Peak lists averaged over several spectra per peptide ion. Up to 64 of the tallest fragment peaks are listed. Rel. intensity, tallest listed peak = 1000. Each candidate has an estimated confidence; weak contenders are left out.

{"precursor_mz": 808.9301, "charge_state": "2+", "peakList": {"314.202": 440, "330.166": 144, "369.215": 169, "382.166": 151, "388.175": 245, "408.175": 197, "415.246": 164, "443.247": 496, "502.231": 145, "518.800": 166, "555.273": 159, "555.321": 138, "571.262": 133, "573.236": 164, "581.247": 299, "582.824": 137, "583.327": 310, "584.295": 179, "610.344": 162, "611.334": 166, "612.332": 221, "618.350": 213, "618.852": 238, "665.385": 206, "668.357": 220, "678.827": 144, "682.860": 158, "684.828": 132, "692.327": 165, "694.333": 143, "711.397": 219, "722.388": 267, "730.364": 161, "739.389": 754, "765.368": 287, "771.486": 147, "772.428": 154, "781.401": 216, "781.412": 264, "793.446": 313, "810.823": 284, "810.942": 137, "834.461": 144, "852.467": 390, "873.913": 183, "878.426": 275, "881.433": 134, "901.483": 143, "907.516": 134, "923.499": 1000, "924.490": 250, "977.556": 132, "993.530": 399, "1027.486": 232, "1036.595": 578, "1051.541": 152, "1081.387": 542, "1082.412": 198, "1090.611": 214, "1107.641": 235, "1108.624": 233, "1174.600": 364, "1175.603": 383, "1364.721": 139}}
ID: SILEPAGALALAGAEAY (prob. 99%)
Mods: none
Molecular formula: C73H117N17O24
Theoretical neutral mass: 1615.8457 Da
Residues whose order the peaks leave open: S1-L3, P5-A6, G13-A14, A16-Y17
Peak identities:
382.17,y3
581.25,y6
694.33,y7
765.37,y8
1174.60,y13
314.20,b3
443.25,b4
611.33,b6
668.36,b7
739.39,b8
852.47,b9
923.50,b10
1036.60,b11
1107.64,b12
1364.72,b15
834.46,b9-H2O
415.25,a4
711.40,a8
924.49,b10 iso1
1175.60,y13 iso1

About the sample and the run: Species: Zea mays. Fragmentation was carried out by CID.